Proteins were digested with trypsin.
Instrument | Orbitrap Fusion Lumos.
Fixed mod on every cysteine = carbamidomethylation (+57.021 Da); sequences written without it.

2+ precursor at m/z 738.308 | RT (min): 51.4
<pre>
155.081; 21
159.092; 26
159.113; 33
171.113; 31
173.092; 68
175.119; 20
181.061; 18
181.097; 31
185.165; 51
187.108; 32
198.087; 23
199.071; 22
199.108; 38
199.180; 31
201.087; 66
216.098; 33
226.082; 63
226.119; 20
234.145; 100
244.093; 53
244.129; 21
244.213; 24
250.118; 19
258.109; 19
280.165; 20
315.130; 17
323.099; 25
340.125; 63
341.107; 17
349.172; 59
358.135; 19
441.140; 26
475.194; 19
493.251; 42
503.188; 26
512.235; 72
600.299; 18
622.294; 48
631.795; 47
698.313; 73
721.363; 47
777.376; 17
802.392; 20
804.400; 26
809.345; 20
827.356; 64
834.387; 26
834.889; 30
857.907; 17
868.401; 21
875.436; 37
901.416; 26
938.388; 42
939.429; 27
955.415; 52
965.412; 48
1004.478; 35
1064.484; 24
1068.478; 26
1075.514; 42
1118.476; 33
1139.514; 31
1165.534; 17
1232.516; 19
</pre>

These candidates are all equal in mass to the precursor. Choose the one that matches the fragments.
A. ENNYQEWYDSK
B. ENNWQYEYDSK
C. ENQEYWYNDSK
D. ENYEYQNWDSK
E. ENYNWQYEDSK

Answer: A (ENNYQEWYDSK).

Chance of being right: 0.99
Labelled peaks: 234.145: y2 | 349.172: y3 | 512.235: y4 | 698.313: y5 | 827.356: y6 | 955.415: y7 | 1118.476: y8 | 1232.516: y9 | 244.093: b2 | 358.135: b3 | 809.345: y6-H2O | 938.388: y7-NH3 | 226.082: b2-H2O | 340.125: b3-H2O | 341.107: b3-NH3 | 503.188: b4-H2O | 216.098: a2 | 159.092: imm W
Probable co-eluting peptide: AENTQDGIDKAEAM(+15.99)VEFNGR, charge 3, m/z 737.67; its peaks: 175.119: y1 | 201.087: b2 | 315.130: b3 | 493.251: y4 | 622.294: y5 | 721.363: y6 | 868.401: y7 | 939.429: y8 | 1068.478: y9 | 1139.514: y10